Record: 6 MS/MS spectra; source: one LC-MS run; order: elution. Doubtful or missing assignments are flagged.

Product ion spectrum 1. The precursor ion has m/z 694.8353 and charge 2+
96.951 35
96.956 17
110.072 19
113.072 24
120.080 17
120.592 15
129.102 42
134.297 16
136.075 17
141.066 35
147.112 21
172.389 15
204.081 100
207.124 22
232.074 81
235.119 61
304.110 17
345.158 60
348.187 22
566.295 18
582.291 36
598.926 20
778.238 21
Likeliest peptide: C(+57.02)ALIDYAPHSNK (prob. 80%); else none of these (prob. 20%)
Observed mass: 1387.656 Da
Peak labels:
110.072 → Imm-H
129.102 → y1-H2O
136.075 → Imm-Y
147.112 → y1
204.081 → a2
207.124 → internal-PH-CO
232.074 → b2
235.119 → internal-PH
345.158 → b3
348.187 → y3
582.291 → y5

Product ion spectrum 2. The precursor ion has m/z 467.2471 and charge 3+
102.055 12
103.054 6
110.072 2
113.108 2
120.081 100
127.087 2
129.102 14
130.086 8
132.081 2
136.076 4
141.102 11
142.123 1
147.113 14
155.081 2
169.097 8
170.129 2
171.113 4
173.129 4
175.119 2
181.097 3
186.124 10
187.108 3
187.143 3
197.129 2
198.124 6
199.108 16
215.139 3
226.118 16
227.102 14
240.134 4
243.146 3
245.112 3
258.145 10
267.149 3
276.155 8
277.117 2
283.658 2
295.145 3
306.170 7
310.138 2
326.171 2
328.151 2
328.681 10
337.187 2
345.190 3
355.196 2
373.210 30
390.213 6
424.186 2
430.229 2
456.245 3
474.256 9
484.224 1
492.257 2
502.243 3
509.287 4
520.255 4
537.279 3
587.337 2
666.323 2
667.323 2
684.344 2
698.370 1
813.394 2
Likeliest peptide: (+57.02)-FGKFFEITPEK (prob. 40%); else FGK(+57.02)FFEITPEK (prob. 30%); else none of these (prob. 30%)
The doubt is over which residue is modified.
Observed mass: 1398.719 Da
Peak labels for the leading candidate:
102.055 → Imm-E
120.081 → Imm-F
129.102 → y1-H2O
130.086 → y1-NH3
147.113 → y1
171.113 → internal-TP-CO
181.097 → internal-TP-H2O
186.124 → internal-GK
187.108 → y3 2+
187.143 → internal-IT-CO
197.129 → internal-IT-H2O
199.108 → internal-TP
215.139 → internal-IT
227.102 → internal-PE
258.145 → y2-H2O
267.149 → internal-FF-CO
276.155 → y2
277.117 → internal-FE
295.145 → internal-FF
310.138 → internal-TPE-H2O
328.151 → internal-TPE
355.196 → y3-H2O
373.210 → y3
390.213 → b3
424.186 → internal-FFE
456.245 → y4-H2O
474.256 → y4
509.287 → a4
520.255 → b4-NH3
537.279 → b4
587.337 → y5
667.323 → b5-NH3
684.344 → b5
698.370 → y6-H2O
813.394 → b6

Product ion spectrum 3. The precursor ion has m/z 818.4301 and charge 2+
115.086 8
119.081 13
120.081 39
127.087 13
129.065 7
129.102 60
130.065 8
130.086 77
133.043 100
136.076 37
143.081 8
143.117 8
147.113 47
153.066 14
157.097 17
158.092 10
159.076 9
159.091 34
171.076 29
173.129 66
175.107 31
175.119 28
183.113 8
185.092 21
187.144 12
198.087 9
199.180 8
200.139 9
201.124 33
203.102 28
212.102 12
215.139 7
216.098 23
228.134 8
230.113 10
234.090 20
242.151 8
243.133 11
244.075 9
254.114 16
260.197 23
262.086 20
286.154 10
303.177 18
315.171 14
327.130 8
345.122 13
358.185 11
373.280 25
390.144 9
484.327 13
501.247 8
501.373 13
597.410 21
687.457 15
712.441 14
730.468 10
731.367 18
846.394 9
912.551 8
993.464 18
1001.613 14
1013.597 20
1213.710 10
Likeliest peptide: no reliable match
Observed mass: 1634.846 Da

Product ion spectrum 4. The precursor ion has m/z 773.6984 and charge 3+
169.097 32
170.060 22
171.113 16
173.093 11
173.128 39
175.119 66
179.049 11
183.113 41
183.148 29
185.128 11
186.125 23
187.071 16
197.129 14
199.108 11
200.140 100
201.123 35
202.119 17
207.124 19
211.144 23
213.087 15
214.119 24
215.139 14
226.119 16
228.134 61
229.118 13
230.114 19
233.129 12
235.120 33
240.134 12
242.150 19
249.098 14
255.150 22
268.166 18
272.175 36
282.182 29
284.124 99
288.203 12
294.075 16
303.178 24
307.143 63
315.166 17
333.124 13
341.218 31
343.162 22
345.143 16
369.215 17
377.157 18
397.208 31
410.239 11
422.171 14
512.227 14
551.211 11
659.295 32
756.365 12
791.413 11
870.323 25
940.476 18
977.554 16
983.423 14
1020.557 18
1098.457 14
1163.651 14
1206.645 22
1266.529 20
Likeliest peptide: (+57.02)-TADAKDPLAIPADLGFDEDC(+57.02)K (prob. 60%); else TAD(+57.02)AKDPLAIPADLGFDEDC(+57.02)K (prob. 5%); else none of these (prob. 35%)
The doubt is over which residue is modified.
Observed mass: 2318.073 Da
Peak labels for the leading candidate:
202.119 → a2
230.114 → b2
307.143 → y2
345.143 → b3
422.171 → y3
551.211 → y4
659.295 → b6
756.365 → b7
870.323 → y7
940.476 → b9
983.423 → y8
1098.457 → y9
1266.529 → y11

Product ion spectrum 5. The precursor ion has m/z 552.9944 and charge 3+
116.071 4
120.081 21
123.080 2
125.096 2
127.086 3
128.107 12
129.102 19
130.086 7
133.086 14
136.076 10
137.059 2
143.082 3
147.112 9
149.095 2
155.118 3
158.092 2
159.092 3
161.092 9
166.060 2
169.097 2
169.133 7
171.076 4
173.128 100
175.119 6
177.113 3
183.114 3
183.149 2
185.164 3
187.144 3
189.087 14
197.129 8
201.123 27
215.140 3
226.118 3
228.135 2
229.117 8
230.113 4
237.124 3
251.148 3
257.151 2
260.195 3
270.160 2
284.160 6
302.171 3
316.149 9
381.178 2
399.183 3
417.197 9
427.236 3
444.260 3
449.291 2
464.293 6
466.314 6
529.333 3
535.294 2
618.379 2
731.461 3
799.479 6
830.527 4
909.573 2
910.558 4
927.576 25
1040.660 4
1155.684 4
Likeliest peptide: TVTSLDLPVLRW(+15.99)LK (prob. 75%); else none of these (prob. 25%)
Observed mass: 1655.961 Da
Peak labels:
129.102 → y1-H2O
130.086 → y1-NH3
147.112 → y1
159.092 → Imm-W
161.092 → internal-TS-CO
169.133 → internal-PV-CO
171.076 → internal-TS-H2O
173.128 → a2
183.114 → b2-H2O
189.087 → internal-TS
197.129 → internal-PV
201.123 → b2
229.117 → internal-LD
260.195 → y2
284.160 → b3-H2O
302.171 → b3
316.149 → internal-SLD
417.197 → internal-TSLD
444.260 → y3-H2O
464.293 → y7 2+
466.314 → internal-PVLR
618.379 → y4
731.461 → y5
830.527 → y6
910.558 → y7-NH3
927.576 → y7
1040.660 → y8
1155.684 → y9

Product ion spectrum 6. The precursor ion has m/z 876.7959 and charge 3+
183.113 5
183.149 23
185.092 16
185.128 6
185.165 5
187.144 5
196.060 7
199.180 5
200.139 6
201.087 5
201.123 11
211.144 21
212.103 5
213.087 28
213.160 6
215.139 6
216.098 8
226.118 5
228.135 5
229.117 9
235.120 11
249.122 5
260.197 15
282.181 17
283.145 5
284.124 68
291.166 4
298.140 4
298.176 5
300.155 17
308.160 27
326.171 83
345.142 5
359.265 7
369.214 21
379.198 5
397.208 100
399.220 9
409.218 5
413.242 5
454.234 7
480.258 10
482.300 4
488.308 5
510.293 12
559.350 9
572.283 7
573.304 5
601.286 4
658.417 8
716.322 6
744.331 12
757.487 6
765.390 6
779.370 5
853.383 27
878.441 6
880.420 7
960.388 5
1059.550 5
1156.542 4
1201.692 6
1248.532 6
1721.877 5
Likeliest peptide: DPLAIPADLGFDEDC(+57.02)KIVVAEVIK selected as M+1 (prob. 90%)
Observed mass: 2627.366 Da (M+1 peak); Order not fixed by the main ion series: D1-P2, P6-L9, G10-I17, I23-K24
Peak labels:
183.149 → internal-PL-CO
185.092 → a2
185.128 → internal-LA
185.165 → internal-IV-CO
201.087 → internal-AE
201.123 → internal-DL-CO
211.144 → internal-PL
213.087 → b2
213.160 → internal-IV
229.117 → internal-DL
260.197 → y2
282.181 → internal-PLA
284.124 → internal-PAD
298.176 → a3
300.155 → internal-ADL
308.160 → b3-H2O
326.171 → b3
359.265 → y3
369.214 → a4
379.198 → b4-H2O
397.208 → b4
399.220 → internal-VVAE
413.242 → internal-AEVI
482.300 → a5
488.308 → y4
510.293 → b5
559.350 → y5
658.417 → y6
757.487 → y7
1059.550 → y19 2+
1721.877 → y15

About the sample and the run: The proteins had been digested by trypsin. Fragmentation | HCD.